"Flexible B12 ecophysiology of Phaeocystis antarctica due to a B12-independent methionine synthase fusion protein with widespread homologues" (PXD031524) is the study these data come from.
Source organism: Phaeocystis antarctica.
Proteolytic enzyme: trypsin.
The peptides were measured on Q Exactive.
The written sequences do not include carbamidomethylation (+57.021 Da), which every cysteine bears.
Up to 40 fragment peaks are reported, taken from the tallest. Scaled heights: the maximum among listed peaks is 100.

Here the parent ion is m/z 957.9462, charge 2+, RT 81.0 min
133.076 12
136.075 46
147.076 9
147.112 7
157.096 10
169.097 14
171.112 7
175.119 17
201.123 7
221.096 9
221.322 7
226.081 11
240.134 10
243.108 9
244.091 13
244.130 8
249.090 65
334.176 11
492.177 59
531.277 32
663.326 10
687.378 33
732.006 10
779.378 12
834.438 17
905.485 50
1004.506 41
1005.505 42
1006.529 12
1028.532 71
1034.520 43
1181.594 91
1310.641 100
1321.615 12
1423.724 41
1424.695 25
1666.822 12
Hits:
1) M(ox)TNEIEFEAFRPLSSQ | 0.99
Mods: oxidation on M1
Precursor error: -2.7 ppm
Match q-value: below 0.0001
Protein: Uncharacterized protein (PANT1444_LOCUS19322, A0A7S0I1G3)
Taxon: Phaeocystis antarctica
Measured neutral mass: 1913.878 Da
Residues the ladder does not order: M1-T2, N3-E4, P12-S15
Fragment ions: [(147.08, "y1"), (201.12, "internal LS"), (221.10, "a2"), (226.08, "internal NE-H2O"), (244.09, "internal NE"), (249.09, "b2"), (492.18, "b4"), (531.28, "y5"), (687.38, "y6"), (834.44, "y7"), (905.49, "y8"), (1034.52, "y9"), (1181.59, "y10"), (1310.64, "y11"), (1423.72, "y12"), (1666.82, "y14")]